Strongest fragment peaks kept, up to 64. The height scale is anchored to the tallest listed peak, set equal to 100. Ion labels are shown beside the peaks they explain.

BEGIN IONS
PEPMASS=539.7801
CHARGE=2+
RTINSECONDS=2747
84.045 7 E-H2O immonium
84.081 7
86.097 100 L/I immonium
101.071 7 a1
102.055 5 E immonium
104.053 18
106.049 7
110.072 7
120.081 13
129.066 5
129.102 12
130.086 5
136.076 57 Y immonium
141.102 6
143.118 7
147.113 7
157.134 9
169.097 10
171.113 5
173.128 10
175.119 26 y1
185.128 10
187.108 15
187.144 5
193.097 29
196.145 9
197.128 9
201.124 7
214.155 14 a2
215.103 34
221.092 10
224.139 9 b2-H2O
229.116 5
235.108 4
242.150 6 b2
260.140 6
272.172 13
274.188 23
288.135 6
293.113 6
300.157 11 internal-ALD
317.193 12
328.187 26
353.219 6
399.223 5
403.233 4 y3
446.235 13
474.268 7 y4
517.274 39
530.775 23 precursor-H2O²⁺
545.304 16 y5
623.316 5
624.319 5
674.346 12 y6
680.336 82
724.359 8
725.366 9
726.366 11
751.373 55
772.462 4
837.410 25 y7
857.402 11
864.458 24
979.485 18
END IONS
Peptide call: QLYEAALDR
ID confidence: confident, 99%
Modified residues: none
Calculated mass: 1077.5455 Da
Mass error: +0.2 ppm
Matched intensity: 34%
Backbone bonds with an ion: 6 of 8
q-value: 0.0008

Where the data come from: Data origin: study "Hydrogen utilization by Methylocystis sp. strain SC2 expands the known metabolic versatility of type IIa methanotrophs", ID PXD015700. Biological source: Methylocystis hydrogenophila. For digestion, trypsin was used. Note that the instrument was Q Exactive.